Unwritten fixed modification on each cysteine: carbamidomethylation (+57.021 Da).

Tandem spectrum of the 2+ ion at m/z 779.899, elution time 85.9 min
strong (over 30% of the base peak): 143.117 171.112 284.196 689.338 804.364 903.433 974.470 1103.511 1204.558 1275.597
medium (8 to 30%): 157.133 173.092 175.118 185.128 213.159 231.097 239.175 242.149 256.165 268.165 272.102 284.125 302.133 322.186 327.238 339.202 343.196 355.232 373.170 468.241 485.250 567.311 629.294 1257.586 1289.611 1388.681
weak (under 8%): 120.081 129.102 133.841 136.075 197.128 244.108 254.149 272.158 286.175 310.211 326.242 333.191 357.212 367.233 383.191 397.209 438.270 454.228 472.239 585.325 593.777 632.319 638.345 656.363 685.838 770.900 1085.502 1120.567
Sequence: VALATEAVDGFYFR (confidence 0.99)
Mods: none; Molecular formula: C73H107N17O21; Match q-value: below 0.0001; Order not shown by the fragments: V1-A2
Assignments: 120.081: imm. F; 136.075: imm. Y; 143.117: a2; 157.133: int. AL-CO; 171.112: b2; 173.092: int. AT; 175.118: y1; 185.128: int. AL; 231.097: int. TE; 256.165: int. ALA; 268.165: int. LAT-H2O; 284.125: int. ATE-H2O; 284.196: b3; 286.175: int. LAT; 302.133: int. ATE; 322.186: y2; 327.238: a4; 355.232: b4; 357.212: int. ALAT; 373.170: int. ATEA; 438.270: b5-H2O; 485.250: y3; 567.311: b6-H2O; 585.325: b6; 593.777: y10-H2O(2+); 629.294: y11-H2O(2+); 632.319: y4; 638.345: b7-H2O; 656.363: b7; 685.838: y12-H2O(2+); 689.338: y5; 804.364: y6; 903.433: y7; 974.470: y8; 1085.502: y9-H2O; 1103.511: y9; 1204.558: y10; 1257.586: y11-H2O; 1275.597: y11; 1388.681: y12

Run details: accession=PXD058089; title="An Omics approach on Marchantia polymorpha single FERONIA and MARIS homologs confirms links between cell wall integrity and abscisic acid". Material from Marchantia polymorpha was analysed. Sample details: run type: fraction series; material: thallus with rhizoids; pooled conditions: Tak-1, Tak-2, Mpfer-1, Mpmri-1; extract: strong cation exchange fractionation; fraction: SCX fraction 8. The protease used was trypsin. Fragment spectra were generated by HCD and measured on Q Exactive Plus.